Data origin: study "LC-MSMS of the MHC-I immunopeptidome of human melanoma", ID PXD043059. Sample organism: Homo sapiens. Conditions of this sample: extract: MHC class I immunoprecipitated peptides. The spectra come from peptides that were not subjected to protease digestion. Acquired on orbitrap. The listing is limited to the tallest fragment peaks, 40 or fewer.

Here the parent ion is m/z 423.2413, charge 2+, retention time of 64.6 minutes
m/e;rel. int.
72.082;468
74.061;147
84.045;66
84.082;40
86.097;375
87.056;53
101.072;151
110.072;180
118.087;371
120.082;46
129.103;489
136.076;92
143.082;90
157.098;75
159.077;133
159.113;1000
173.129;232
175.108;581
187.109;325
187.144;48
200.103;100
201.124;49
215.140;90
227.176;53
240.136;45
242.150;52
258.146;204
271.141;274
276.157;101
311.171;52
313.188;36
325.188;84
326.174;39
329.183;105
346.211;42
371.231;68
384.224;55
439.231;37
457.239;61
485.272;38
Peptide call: SVAAQLTGV (0.95)
Modified residues: none; Calculated mass: 844.4654 Da; Error: +3.1 ppm; Share of listed intensity explained: 78%; Bonds covered: 7 of 8; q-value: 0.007; Source protein: Zinc finger CCHC domain-containing protein 3 (ZCCHC3, Q9NUD5); Location: 392-400; Organism: Homo sapiens; Precursor neutral mass: 844.468 Da; Residues whose order the peaks leave open: S1-V2
What each peak is: 159.113 a2; 175.108 y2; 72.082 imm V; 86.097 imm L/I; 118.087 y1; 187.109 b2; 271.141 internal AAQ; 258.146 b3; 101.072 imm Q; 74.061 imm T; 159.077 internal TG; 329.183 b4; 276.157 y3; 200.103 internal AQ; 143.082 internal AA; 215.140 internal LT; 157.098 y2-H2O; 371.231 y4-H2O; 84.045 imm Q-NH3; 457.239 b5; 384.224 internal AAQL; 311.171 b4-H2O; 242.150 internal QL; 187.144 internal LT-CO; 240.136 b3-H2O; 439.231 b5-H2O; 313.188 internal AQL